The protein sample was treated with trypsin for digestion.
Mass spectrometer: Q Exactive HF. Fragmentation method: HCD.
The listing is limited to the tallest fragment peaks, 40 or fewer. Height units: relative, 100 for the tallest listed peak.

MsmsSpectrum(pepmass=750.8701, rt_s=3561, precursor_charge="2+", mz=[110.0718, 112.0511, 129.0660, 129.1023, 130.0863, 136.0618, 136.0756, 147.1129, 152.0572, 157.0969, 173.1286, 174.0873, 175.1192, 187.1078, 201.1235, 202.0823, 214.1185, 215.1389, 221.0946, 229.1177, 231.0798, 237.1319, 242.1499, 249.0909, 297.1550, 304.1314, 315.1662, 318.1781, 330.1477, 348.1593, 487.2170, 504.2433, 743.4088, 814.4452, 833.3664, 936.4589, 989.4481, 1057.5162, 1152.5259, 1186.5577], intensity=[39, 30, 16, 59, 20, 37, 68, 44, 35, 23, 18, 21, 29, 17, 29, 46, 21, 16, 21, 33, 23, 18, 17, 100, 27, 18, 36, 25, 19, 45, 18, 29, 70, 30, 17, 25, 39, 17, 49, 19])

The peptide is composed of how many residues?
The peptide has 14 residues.

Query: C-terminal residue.
It is lysine (K).

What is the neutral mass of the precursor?
Using (m/z − 1.00728) × 2, the mass is 1499.726 Da.

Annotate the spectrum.
mz,ion
147.1129,y1 +K
318.1781,y3 +GN
743.4088,y7
814.4452,y8 +A
1057.5162,y10 +DQ
1186.5577,y11 +E
202.0823,b2 +NS
315.1662,b3 +I
129.1023,y1-18
130.0863,y1-17
297.1550,b3-18
174.0873,a2

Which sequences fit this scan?
NSIEDQAPTNLGNK
Estimated probability: 99%

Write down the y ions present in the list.
y1, y3, y7, y8, y10 and y11.

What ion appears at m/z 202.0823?
m/z 202.0823 is b2: the first 2 residues (NS), charge 1+.

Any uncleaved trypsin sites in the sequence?
No site was missed.

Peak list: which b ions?
b2 and b3.